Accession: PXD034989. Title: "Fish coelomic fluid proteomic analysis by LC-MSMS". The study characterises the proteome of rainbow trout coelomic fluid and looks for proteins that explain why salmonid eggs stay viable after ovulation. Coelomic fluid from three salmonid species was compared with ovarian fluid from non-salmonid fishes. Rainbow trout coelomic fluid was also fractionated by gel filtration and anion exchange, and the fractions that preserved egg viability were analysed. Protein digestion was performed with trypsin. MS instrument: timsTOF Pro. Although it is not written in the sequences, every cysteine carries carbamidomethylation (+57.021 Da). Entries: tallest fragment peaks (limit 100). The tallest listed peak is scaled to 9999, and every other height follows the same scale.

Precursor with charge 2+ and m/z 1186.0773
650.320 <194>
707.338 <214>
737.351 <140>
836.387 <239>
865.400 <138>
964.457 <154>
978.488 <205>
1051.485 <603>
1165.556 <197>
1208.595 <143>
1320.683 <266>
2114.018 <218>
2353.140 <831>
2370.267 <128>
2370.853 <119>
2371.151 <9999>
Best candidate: TGVTSGFSQITQISQQSVCQSK
Confidence: 90%
Modifications: only the fixed ones
Theoretical neutral mass: 2370.1485 Da
Precursor error: -3.6 ppm
Matched intensity: 88%
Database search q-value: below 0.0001
Peak assignments:
* 650.320 = b7+
* 737.351 = b8+
* 836.387 = y7+
* 865.400 = b9+
* 964.457 = y8+
* 978.488 = b10+
* 1051.485 = y9+
* 1320.683 = b13+
* 2114.018 = y19+
* 2371.151 = precursor+